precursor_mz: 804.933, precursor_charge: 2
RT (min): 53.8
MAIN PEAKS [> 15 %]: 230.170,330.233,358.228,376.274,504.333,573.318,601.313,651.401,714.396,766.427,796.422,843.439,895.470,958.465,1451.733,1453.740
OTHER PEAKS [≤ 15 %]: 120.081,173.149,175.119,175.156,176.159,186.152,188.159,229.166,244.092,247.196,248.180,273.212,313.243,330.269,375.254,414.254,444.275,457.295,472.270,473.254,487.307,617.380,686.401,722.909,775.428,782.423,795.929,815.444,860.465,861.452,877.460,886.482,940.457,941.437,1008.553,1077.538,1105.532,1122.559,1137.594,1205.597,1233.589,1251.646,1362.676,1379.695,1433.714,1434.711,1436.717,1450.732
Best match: [TMT6plex]-QNELEDFQK[TMT6plex]
Probability correct: 0.99
Mods: a TMT 6/10/11-plex tag on the N-terminus and a TMT 6/10/11-plex tag on K9 | Formula: C65[13C]8H115N15[15N]2O23 | Calculated mass: 1607.8561 Da | Explained intensity: 76% | Bonds covered: 8 of 8 | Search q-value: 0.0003 | Source protein: Restin homolog (CLIP-190, Q9VJE5) | Residues: 740-748 | Precursor neutral mass: 1607.851 Da | Order not fixed by the main ion series: none
Ions assigned: y1 at 376.274 | y2 at 504.333 | y3 at 651.401 | y4 at 766.427 | y5 at 895.470 | y6 at 1008.553 | y7 at 1137.594 | y8 at 1251.646 | b1 at 358.228 | b2 at 472.270 | b3 at 601.313 | b4 at 714.396 | b5 at 843.439 | b6 at 958.465 | b7 at 1105.532 | b8 at 1233.589 | y2-NH3 at 487.307 | y5-H2O at 877.460 | b6-H2O at 940.457 | b6-NH3 at 941.437 | a1 at 330.233 | a2 at 444.275 | a3 at 573.318 | a4 at 686.401 | a5 at 815.444 | a7 at 1077.538 | a8 at 1205.597 | p-H2O++ at 795.929 | p-NH3++ at 796.422 | int. NE at 244.092 | imm(F) at 120.081 | intact tag at 230.170

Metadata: The sample material stems from Drosophila melanogaster. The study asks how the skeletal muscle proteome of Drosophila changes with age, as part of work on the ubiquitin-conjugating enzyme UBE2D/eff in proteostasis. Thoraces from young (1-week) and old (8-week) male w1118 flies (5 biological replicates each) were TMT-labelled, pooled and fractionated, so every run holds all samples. Experimental condition: run type: fraction series; strain: w1118; material: thorax (skeletal muscle), male; mixed conditions: age 1 week and 8 weeks; fraction: 3. The sample was digested using trypsin. Mass spectrometer: Orbitrap Fusion. Fragmentation method: HCD.